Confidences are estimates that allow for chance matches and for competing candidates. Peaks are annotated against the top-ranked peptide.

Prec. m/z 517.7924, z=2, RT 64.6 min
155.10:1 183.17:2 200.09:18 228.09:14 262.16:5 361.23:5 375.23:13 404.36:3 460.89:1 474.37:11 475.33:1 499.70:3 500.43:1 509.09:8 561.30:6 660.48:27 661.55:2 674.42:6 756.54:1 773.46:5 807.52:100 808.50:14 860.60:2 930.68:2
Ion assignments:
262.16: y(2) +SR
361.23: y(3) +V
474.37: y(4) +I
660.48: y(5) +W
807.52: y(6) +F
404.36: y(6)(2+)
228.09: b(2) +NI
375.23: b(3) +F
561.30: b(4) +W
674.42: b(5) +I
773.46: b(6) +V
860.60: b(7) +S
200.09: a(2)
475.33: y(4) 13C
661.55: y(5) 13C
808.50: y(6) 13C
Peptide call: NIFWIVSR 99%
PTMs: none
Chemical formula: C50H75N13O11
Calculated monoisotopic mass: 1033.5709 Da
Precursor mass error: -0.6 ppm
Intensity explained: 92%
Bond coverage: 6 of 7
Measured neutral mass: 1033.570 Da

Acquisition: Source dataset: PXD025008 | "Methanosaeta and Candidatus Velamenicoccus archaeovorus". Recorded for this sample: run type: fraction series; organism: Methanosaeta and Candidatus Velamenicoccus archaeovorus (enrichment culture); material: cells; medium: methanogenic medium with limonene as carbon source; fraction: gel slice 10. The enzyme used for digestion was trypsin. Setup: LTQ Orbitrap Velos, CID. Fragment m/z values are accurate only to about 0.5.